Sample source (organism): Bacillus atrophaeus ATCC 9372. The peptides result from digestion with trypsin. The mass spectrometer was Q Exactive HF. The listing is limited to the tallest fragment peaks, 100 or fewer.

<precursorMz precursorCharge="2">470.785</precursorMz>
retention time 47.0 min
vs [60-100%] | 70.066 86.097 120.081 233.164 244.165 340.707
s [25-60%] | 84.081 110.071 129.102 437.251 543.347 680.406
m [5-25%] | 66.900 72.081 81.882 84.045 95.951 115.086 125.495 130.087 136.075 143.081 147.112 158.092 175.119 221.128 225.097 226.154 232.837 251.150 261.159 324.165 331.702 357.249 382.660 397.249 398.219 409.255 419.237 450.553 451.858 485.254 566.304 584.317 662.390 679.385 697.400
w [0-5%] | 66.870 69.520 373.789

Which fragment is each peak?
y1 +K	147.112
y2 +P	244.165
y3 +L	357.249
y5 +SV	543.347
y6 +H	680.406
y6++	340.707
y7++ +I	397.249
b2 +FI	261.159
b3 +H	398.219
b4 +S	485.254
b5 +V	584.317
b6 +L	697.400
y1-H2O	129.102
y1-NH3	130.087
y2-H2O	226.154
y6-H2O	662.390
y6-H2O++	331.702
b5-H2O	566.304
b6-H2O	679.385
a2	233.164
internal HS	225.097
internal IH	251.150
internal HSV	324.165
internal IHSV	437.251
imm P	70.066
imm V	72.081
imm K-NH3	84.081
imm L/I	86.097
imm H	110.071
imm F	120.081

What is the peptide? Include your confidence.
FIHSVLPK, probability 0.99

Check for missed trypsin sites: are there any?
Missed sites: 0.

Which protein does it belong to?
Ribulose-phosphate 3-epimerase (rpe, A0ABN3Z9S5), residues 147 to 154.

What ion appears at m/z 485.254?
m/z 485.254 is b4: the first 4 residues (FIHS), charge 1+.

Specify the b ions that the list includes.
b2, b3, b4, b5 and b6.